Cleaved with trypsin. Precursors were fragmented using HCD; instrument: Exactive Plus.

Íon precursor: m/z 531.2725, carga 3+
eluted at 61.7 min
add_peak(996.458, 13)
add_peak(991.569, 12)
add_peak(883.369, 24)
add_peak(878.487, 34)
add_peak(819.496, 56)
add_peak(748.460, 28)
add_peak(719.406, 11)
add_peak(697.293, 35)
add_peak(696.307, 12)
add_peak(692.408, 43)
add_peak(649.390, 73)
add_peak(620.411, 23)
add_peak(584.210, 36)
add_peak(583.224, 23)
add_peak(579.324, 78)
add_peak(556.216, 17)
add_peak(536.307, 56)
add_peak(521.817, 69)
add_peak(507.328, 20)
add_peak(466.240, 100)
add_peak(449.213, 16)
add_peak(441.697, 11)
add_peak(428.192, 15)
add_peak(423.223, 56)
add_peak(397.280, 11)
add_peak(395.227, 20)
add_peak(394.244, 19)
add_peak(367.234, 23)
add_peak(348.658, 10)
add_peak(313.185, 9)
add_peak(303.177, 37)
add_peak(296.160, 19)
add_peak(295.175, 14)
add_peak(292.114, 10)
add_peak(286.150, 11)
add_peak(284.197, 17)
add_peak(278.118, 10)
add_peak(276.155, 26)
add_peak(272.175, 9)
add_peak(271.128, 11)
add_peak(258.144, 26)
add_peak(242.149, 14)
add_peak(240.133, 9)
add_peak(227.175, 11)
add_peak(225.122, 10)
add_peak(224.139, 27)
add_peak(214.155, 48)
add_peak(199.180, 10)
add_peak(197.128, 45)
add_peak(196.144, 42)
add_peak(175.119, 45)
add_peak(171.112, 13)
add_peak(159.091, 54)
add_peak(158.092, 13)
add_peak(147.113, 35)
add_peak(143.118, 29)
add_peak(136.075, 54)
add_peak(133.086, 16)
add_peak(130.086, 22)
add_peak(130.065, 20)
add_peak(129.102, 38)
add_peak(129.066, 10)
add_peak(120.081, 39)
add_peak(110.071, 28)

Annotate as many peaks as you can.
y1 = 175.12 | y3 = 303.18 | y4 = 466.24 | y5 = 579.32 | y6 = 692.41 | y7 = 878.49 | y8 = 991.57 | y1-17 = 158.09 | y3-17 = 286.15 | y4-17 = 449.21 | b5-18 = 583.22 | b5-17 = 584.21 | b5-18^2 = 292.11 | b6-18 = 696.31 | b6-17 = 697.29 | b6-18^2 = 348.66 | b7-17 = 883.37 | b7-18^2 = 441.70 | b8-17 = 996.46 | H immonium = 110.07 | Y immonium = 136.08 | W immonium = 159.09

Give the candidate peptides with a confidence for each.
QDYGHLWIIYGAR 99%

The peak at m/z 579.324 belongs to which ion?
At m/z 579.324: y5, corresponding to the last 5 residues (IYGAR), charge 1+.

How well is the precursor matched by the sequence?
The m/z should be 531.2720 in theory, so the error is +0.9 ppm.

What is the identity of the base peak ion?
m/z 466.240 = y4; the last 4 residues (YGAR), charge 1+.

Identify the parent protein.
Oxidoreductase FAD/NAD(P)-binding protein (Moth_0816, Q2RKA6), residues 137 to 149.